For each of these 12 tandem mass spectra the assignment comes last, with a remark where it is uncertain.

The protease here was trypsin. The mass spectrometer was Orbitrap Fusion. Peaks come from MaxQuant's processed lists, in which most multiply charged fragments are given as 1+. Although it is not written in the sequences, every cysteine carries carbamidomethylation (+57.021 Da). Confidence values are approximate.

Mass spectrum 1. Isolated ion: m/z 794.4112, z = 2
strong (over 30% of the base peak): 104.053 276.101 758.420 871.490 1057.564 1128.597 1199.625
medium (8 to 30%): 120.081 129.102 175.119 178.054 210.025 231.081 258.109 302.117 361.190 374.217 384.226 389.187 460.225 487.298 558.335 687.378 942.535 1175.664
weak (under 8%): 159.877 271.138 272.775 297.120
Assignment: SGMLAADAIAEALAAGR
Match confidence: almost certain, 99%
Molecular formula: C66H114N20O23S | Calculated monoisotopic mass: 1586.8086 Da | Matched intensity: 83% | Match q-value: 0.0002
Labelled peaks: 1128.597 [y12], 1057.564 [y11], 758.420 [y8], 104.053 [immonium M], 276.101 [b3], 1199.625 [y13], 871.490 [y9], 942.535 [y10], 687.378 [y7], 374.217 [y4], 175.119 [y1], 487.298 [y5], 558.335 [y6], 460.225 [b5], 361.190 [a4], 258.109 [int. AAD], 389.187 [b4]

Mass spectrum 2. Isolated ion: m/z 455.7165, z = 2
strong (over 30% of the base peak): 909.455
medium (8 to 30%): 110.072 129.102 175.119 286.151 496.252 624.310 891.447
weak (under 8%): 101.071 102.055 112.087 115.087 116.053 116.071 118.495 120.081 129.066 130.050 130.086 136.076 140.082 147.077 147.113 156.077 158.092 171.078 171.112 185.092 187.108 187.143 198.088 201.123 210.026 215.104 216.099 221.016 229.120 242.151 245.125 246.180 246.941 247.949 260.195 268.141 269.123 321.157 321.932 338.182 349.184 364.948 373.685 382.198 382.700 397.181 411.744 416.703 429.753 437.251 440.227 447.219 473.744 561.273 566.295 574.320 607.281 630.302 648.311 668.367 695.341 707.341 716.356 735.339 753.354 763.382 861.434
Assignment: TNEEVYR
Match confidence: highly likely, 90%
Molecular formula: C38H59N11O15 | Calculated monoisotopic mass: 909.4192 Da | Matched intensity: 17% | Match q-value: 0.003
Labelled peaks: 175.119 [y1], 112.087 [immonium R-NH3], 158.092 [y1-NH3], 437.251 [y3], 136.076 [immonium Y], 102.055 [immonium E], 695.341 [y5], 338.182 [y2], 566.295 [y4], 216.099 [b2], 321.157 [y2-NH3], 198.088 [b2-H2O]

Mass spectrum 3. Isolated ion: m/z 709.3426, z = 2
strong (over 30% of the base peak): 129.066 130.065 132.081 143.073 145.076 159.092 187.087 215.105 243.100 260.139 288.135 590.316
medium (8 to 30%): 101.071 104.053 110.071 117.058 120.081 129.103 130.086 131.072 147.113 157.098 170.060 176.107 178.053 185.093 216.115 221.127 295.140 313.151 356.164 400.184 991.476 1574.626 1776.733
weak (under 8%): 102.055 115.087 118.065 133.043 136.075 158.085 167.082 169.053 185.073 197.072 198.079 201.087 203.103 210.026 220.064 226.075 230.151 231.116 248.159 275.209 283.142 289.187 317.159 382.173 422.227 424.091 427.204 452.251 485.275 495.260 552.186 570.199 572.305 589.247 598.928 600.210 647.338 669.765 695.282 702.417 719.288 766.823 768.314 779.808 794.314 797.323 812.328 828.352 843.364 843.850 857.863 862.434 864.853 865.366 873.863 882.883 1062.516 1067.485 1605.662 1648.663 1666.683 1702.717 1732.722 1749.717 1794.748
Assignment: [-17.0265]-QLMAECAQDIKK
Match confidence: highly likely, 90%
Molecular formula: C59H100N16O20S2 | Calculated monoisotopic mass: 1416.6741 Da | Matched intensity: 10% | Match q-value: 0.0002
Labelled peaks: 356.164 [b3], 129.103 [y1-H2O], 147.113 [y1], 101.071 [immonium Q], 104.053 [immonium M], 130.086 [y1-NH3], 991.476 [y8], 862.434 [y7], 1062.516 [y9], 427.204 [b4], 275.209 [y2], 133.043 [immonium C(cam)], 702.417 [y6], 102.055 [immonium E]

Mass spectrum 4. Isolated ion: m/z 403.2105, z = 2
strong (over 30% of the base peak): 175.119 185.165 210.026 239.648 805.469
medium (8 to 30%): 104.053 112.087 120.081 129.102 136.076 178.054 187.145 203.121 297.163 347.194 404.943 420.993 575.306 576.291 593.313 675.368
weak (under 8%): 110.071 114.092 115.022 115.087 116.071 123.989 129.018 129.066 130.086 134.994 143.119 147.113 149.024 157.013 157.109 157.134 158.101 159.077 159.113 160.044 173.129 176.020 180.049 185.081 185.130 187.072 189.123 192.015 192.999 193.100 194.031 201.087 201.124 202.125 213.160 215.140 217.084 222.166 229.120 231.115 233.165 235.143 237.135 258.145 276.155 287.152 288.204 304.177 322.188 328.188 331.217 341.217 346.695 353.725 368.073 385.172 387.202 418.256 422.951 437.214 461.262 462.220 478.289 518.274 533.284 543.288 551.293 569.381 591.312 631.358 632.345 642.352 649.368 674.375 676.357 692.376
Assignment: MVLDAEK
Match confidence: highly likely, 90%
Molecular formula: C34H60N8O12S | Calculated monoisotopic mass: 804.4051 Da | Matched intensity: 14% | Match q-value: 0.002 | Source protein: Heat shock 70 kDa protein 1-like (HSPA1L, P34931)
Labelled peaks: 203.121 [a2], 575.306 [y5], 129.102 [y1-H2O], 104.053 [immonium M], 347.194 [y3], 147.113 [y1], 674.375 [y6], 231.115 [b2], 130.086 [y1-NH3], 276.155 [y2], 258.145 [y2-H2O], 462.220 [y4]

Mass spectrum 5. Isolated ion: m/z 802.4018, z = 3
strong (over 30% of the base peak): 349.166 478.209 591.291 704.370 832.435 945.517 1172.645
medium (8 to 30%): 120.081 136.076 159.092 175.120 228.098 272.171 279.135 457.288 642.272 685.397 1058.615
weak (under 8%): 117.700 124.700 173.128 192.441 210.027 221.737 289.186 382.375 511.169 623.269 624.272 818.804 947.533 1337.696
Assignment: NPDGSVAWQLGGYDFLLDGKPR
Match confidence: about even, 60%
Labelled peaks: 685.397 [y6], 120.081 [immonium F], 159.092 [immonium W], 457.288 [y4], 175.120 [y1], 136.076 [immonium Y], 272.171 [y2], 1337.696 [y12], 624.272 [b7-NH3], 623.269 [b7-H2O]

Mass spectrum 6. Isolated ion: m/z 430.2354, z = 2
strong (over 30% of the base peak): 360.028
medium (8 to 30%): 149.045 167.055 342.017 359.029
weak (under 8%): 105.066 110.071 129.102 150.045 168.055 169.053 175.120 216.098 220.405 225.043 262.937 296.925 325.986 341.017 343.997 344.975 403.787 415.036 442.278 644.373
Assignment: SQTTPAVR
Match confidence: highly likely, 90%
Molecular formula: C35H62N12O13 | Calculated monoisotopic mass: 858.4559 Da | Matched intensity: 3% | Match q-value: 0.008
Labelled peaks: 644.373 [y6], 442.278 [y4], 175.120 [y1], 216.098 [b2]

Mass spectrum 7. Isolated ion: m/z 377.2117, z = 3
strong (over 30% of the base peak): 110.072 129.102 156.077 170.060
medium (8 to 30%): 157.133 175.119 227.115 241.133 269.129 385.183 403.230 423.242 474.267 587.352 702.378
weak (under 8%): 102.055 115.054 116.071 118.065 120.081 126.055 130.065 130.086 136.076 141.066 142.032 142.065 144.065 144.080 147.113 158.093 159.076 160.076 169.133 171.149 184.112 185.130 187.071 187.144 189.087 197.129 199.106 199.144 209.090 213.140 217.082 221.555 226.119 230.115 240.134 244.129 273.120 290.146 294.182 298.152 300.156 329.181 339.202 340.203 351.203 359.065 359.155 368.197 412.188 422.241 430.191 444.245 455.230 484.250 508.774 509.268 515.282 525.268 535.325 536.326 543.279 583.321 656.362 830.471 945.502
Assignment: LADKDLALDR
Match confidence: almost certain, 99%
Molecular formula: C48H84N14O17 | Calculated monoisotopic mass: 1128.6139 Da | Matched intensity: 25% | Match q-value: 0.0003
Labelled peaks: 702.378 [y6], 175.119 [y1], 474.267 [y4], 587.352 [y5], 403.230 [y3], 157.133 [a2], 830.471 [y7], 290.146 [y2], 543.279 [b5], 430.191 [int. ADKD], 185.130 [b2], 359.155 [int. DKD], 945.502 [y8], 273.120 [y2-NH3], 515.282 [a5], 294.182 [y5 2+], 508.774 [y9 2+], 300.156 [b3], 656.362 [b6], 525.268 [b5-H2O], 158.093 [y1-NH3]

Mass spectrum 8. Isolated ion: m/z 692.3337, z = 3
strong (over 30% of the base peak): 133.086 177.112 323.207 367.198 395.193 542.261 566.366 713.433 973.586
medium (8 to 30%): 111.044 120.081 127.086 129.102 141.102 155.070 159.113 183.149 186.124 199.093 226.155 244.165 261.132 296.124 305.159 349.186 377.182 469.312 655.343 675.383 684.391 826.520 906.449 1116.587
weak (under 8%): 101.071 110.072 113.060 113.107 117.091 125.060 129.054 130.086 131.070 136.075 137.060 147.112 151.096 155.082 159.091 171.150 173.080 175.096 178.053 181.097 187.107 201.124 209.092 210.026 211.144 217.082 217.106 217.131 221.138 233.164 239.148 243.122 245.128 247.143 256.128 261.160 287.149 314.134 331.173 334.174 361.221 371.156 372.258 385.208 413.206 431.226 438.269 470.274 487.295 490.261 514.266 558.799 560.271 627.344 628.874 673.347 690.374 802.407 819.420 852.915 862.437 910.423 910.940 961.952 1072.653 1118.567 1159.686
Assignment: GPTDCGWGKPISESLESVR
Match confidence: highly likely, 90%
Molecular formula: C88H139N25O31S | Calculated monoisotopic mass: 2073.9790 Da | Matched intensity: 10% | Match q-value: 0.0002 | Source protein: Sperm acrosome membrane-associated protein 1 (SPACA1, Q9HBV2)
Labelled peaks: 1116.587 [y10], 906.449 [y8], 127.086 [a2], 690.374 [y6], 155.082 [b2], 490.261 [y4], 910.423 [y16 2+], 159.091 [immonium W], 819.420 [y7], 256.128 [b3], 673.347 [y6-NH3], 361.221 [y3], 802.407 [y7-NH3], 852.915 [y15 2+], 371.156 [b4], 558.799 [y10 2+]

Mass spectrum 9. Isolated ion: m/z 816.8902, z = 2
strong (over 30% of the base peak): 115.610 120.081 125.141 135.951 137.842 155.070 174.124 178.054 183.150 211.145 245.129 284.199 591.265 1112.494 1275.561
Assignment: FPLYTCFLSEEAR
Match confidence: highly likely, 90%
Molecular formula: C75H109N17O22S | Calculated monoisotopic mass: 1631.7654 Da | Matched intensity: 61% | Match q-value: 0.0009
Labelled peaks: 1112.494 [y9], 1275.561 [y10], 120.081 [immonium F], 183.150 [int. PL-CO], 245.129 [b2], 211.145 [int. PL], 591.265 [y5]

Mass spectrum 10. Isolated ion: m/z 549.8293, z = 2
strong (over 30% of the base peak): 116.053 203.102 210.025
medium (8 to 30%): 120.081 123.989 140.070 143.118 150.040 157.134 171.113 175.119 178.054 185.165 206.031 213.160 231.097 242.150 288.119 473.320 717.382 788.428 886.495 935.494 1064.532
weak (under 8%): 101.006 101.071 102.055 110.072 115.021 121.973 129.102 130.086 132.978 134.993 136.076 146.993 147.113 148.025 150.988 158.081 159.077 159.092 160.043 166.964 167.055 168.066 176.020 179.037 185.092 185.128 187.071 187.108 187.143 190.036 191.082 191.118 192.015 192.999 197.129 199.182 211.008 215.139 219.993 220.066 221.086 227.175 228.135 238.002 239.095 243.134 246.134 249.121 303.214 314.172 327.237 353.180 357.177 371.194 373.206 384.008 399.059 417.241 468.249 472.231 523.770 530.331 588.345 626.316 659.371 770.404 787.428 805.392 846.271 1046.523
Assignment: LVVQEILER
Match confidence: highly likely, 90%
Molecular formula: C49H87N13O15 | Calculated monoisotopic mass: 1097.6445 Da | Matched intensity: 12% | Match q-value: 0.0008
Labelled peaks: 185.165 [a2], 175.119 [y1], 886.495 [y7], 213.160 [b2], 787.428 [y6], 102.055 [immonium E], 101.071 [immonium Q], 659.371 [y5], 530.331 [y4], 770.404 [y6-NH3], 417.241 [y3]

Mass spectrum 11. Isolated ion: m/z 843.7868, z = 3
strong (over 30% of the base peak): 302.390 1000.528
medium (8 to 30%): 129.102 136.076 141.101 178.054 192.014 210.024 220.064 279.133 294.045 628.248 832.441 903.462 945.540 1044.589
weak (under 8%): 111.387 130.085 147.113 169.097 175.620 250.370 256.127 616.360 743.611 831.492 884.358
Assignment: KLAEYLIGGVAADDLPASEGADILK
Match confidence: highly likely, 90%
Molecular formula: C113H185N27O38 | Calculated monoisotopic mass: 2528.3374 Da | Matched intensity: 54% | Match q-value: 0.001
Labelled peaks: 1000.528 [y10], 136.076 [immonium Y], 832.441 [y8], 903.462 [y9], 141.101 [int. PA-CO], 129.102 [y1-H2O], 1044.589 [b10], 945.540 [b9], 831.492 [b7], 130.085 [y1-NH3], 616.360 [y6], 147.113 [y1], 256.127 [int. PAS], 169.097 [int. PA]

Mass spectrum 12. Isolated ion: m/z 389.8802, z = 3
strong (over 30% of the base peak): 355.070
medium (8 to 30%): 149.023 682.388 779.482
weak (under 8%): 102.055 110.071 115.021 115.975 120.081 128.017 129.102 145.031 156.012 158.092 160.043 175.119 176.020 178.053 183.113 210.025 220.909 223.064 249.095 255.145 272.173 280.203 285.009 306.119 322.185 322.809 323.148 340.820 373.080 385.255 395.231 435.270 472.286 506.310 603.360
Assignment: QHGLEPAIFR
Match confidence: highly likely, 90%
Molecular formula: C53H82N16O14 | Calculated monoisotopic mass: 1166.6196 Da | Matched intensity: 13% | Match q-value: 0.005
Labelled peaks: 120.081 [immonium F], 175.119 [y1], 435.270 [y3], 506.310 [y4], 603.360 [y5], 110.071 [immonium H], 322.185 [y2], 323.148 [b3], 249.095 [b2-NH3], 158.092 [y1-NH3], 306.119 [b3-NH3], 102.055 [immonium E]